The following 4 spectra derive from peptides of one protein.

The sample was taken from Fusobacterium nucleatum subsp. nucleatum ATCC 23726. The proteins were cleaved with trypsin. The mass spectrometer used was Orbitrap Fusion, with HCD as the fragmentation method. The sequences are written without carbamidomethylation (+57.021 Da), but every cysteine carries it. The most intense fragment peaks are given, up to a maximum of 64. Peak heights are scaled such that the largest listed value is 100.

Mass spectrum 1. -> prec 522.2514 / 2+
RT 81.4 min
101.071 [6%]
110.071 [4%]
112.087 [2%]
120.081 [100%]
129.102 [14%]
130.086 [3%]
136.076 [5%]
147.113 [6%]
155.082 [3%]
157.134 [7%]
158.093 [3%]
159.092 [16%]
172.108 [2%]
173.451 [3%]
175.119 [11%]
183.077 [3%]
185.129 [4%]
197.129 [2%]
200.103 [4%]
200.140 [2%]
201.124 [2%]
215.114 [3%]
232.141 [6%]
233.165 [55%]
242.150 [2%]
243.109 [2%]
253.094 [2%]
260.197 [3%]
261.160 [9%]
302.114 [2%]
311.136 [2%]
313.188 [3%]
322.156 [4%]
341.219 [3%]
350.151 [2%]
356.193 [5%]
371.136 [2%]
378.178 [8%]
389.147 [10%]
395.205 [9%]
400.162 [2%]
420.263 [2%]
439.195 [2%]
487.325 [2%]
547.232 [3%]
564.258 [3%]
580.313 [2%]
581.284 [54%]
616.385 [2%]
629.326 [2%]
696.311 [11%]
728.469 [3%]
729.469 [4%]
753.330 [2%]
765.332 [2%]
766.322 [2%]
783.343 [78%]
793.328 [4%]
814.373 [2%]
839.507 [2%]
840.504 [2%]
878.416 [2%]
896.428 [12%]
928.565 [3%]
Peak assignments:
175.119,y1
232.141,y2
395.205,y3
581.284,y4
696.311,y5
783.343,y6
896.428,y7
261.160,b2
158.093,y1-NH3
215.114,y2-NH3
378.178,y3-NH3
564.258,y4-NH3
765.332,y6-H2O
766.322,y6-NH3
878.416,y7-H2O
233.165,a2
201.124,LS internal
302.114,DW internal
322.156,WY-CO internal
350.151,WY internal
371.136,SDW-H2O internal
389.147,SDW internal
112.087,imm R-NH3
120.081,imm F
136.076,imm Y
159.092,imm W
First choice: FLSDWYGR
P(correct): 0.99

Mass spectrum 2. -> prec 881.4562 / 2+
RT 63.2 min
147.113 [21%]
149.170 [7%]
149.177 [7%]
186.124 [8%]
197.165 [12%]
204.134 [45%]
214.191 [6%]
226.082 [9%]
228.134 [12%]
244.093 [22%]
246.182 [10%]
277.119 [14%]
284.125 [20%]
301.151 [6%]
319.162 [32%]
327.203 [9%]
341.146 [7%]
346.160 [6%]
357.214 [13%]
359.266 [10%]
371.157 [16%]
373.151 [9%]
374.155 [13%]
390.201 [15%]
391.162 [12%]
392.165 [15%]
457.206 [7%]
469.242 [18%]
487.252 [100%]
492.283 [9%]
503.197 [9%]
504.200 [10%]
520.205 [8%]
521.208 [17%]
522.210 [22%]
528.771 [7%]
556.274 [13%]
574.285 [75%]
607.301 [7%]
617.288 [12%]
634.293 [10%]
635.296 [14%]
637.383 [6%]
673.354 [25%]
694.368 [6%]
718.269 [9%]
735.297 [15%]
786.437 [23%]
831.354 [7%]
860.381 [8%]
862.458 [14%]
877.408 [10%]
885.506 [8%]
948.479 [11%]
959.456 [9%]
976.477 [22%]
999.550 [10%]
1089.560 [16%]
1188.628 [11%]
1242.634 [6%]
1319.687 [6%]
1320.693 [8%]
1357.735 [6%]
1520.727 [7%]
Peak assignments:
147.113,y1
204.134,y2
319.162,y3
390.201,y4
487.252,y5
574.285,y6
673.354,y7
786.437,y8
885.506,y9
999.550,y10
1242.634,y12
1520.727,y14
357.214,b3
877.408,b7
976.477,b8
1089.560,b9
1188.628,b10
186.124,y2-H2O
301.151,y3-H2O
469.242,y5-H2O
556.274,y6-H2O
617.288,b5-NH3
860.381,b7-NH3
959.456,b8-NH3
214.191,a2
948.479,a8
226.082,NE-H2O internal
244.093,NE internal
284.125,PAD internal
327.203,NVI internal
341.146,PADG internal
371.157,SPAD internal
457.206,NENV internal
First choice: KIDYNENVIVSPADGK
P(correct): 0.99

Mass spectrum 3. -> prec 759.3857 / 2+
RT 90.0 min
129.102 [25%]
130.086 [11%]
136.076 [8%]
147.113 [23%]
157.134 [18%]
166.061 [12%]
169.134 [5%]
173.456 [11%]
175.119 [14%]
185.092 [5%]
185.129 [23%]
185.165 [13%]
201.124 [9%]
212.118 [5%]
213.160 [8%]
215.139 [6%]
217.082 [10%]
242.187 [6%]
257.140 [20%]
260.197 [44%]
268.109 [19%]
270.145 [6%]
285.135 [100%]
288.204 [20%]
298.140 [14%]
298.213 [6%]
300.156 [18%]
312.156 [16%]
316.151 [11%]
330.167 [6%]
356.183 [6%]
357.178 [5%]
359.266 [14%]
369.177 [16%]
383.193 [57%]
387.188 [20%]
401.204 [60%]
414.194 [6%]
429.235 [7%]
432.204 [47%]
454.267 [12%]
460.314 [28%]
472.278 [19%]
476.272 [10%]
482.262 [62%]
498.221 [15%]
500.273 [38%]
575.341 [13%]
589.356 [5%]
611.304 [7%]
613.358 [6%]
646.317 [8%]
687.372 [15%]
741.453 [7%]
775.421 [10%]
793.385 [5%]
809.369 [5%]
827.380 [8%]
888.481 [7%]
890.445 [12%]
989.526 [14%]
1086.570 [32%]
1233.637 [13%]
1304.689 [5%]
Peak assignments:
147.113,y1
260.197,y2
476.272,y4
589.356,y5
775.421,y7
890.445,y8
989.526,y9
1086.570,y10
1233.637,y11
285.135,b2
432.204,b3
129.102,y1-H2O
130.086,y1-NH3
242.187,y2-H2O
414.194,b3-H2O
257.140,a2
300.156,GEI internal
312.156,PVD internal
330.167,EIS internal
369.177,PVDG internal
387.188,GEIS internal
498.221,PVDGE internal
611.304,PVDGEI internal
First choice: FHFPVDGEISEIK
P(correct): 0.99

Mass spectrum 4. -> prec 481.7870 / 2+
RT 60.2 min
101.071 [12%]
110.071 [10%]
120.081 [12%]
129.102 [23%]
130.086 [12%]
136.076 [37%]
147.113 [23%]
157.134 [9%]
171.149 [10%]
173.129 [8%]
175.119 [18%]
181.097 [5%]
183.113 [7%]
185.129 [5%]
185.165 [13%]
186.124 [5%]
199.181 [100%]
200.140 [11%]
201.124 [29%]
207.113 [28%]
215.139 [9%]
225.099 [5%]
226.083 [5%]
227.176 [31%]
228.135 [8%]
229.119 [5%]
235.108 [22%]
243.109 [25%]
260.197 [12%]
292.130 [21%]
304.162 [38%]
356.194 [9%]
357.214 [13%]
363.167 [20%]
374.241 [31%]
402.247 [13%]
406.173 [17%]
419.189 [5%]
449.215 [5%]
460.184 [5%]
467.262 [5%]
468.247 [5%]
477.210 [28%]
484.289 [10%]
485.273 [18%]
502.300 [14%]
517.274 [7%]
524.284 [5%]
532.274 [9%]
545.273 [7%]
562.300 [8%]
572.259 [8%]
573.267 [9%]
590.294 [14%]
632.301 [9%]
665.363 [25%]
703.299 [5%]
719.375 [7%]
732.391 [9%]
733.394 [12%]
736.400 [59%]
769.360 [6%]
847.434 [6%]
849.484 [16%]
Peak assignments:
147.113,y1
260.197,y2
374.241,y3
502.300,y4
665.363,y5
736.400,y6
849.484,y7
227.176,b2
129.102,y1-H2O
130.086,y1-NH3
357.214,y3-NH3
484.289,y4-H2O
485.273,y4-NH3
719.375,y6-NH3
199.181,a2
157.134,LA-CO internal
185.129,LA internal
200.140,NI-CO internal
207.113,AY-CO internal
228.135,NI internal
235.108,AY internal
243.109,QN internal
292.130,YQ internal
356.194,QNI internal
363.167,AYQ internal
406.173,YQN internal
477.210,AYQN internal
101.071,imm Q
136.076,imm Y
First choice: ILAYQNIK
P(correct): 0.99

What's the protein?
Phosphatidylserine decarboxylase proenzyme (psd, Q8RGF2).

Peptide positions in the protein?
FLSDWYGR (48-55), KIDYNENVIVSPADGK (104-119), ILAYQNIK (120-127), FHFPVDGEISEIK (172-184).

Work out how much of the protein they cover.
covered=45; length=300 residues; coverage=15%